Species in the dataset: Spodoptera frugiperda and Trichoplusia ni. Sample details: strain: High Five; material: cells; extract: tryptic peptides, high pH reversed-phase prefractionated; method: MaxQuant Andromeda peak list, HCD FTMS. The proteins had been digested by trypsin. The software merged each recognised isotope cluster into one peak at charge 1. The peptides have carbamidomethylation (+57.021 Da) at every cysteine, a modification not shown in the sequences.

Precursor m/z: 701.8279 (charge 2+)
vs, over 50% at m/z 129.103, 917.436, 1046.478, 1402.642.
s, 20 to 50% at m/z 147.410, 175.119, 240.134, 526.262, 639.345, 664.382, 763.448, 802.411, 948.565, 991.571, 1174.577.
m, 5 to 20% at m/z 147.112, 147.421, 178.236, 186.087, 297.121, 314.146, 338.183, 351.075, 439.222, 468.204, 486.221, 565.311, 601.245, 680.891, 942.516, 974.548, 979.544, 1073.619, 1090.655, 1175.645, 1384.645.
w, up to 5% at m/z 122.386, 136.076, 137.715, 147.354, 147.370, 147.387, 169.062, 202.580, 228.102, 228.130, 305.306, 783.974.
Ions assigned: y(1) +R = 175.119, y(2) +Y = 338.183, y(4) +TS = 526.262, y(5) +L = 639.345, y(6) +Y = 802.411, y(7) +D = 917.436, y(8) +E = 1046.478, y(9) +K = 1174.577, b(4) = 486.221, b(5) +D = 601.245, b(4)-H2O = 468.204, precursor = 1402.642, imm(Y) = 136.076
ID: (+42.01)-GEKEDYLTSYR (0.99)
Molecular formula: C61H91N15O23; Precursor mass error: +0.0 ppm; Matched intensity: 52%; Bonds covered: 8 of 10; Measured neutral mass: 1401.641 Da